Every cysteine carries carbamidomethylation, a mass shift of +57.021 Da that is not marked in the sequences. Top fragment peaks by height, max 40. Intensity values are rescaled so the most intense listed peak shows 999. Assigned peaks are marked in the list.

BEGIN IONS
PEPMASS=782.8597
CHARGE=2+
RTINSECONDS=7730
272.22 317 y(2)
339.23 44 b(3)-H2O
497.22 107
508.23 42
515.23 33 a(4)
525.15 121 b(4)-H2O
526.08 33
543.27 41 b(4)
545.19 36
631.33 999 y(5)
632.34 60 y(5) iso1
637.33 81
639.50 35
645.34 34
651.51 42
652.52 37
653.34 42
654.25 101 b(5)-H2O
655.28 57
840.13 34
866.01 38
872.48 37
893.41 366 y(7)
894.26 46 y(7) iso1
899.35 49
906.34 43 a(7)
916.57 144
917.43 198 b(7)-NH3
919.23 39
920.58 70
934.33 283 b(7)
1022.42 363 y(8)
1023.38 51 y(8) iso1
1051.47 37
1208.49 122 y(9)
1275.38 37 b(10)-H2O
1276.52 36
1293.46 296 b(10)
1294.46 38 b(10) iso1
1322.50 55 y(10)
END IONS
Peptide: ELNWEDFPFDPR
Posterior probability: 0.99
Other candidates: -
Molecular formula: C73H97N17O22; Calculated monoisotopic mass: 1563.6994 Da; Bonds covered: 6 of 11; Protein: Predicted exonuclease of the beta-lactamase family (Bd2036, Q6MLH4); Position in protein: 41-52; Organism: Bdellovibrio bacteriovorus; Measured neutral mass: 1563.705 Da

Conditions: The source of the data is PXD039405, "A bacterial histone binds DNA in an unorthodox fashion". Sample conditions: organism: Bdellovibrio bacteriovorus; material: cells; extract: sucrose gradient top fraction (soluble cytosolic proteins); method: LTQ Orbitrap Velos, CID, 120 min stepped gradient. Proteolytic enzyme: trypsin. Ions fragmented via CID. Fragments were measured at unit resolution, so match them within 0.5 m/z.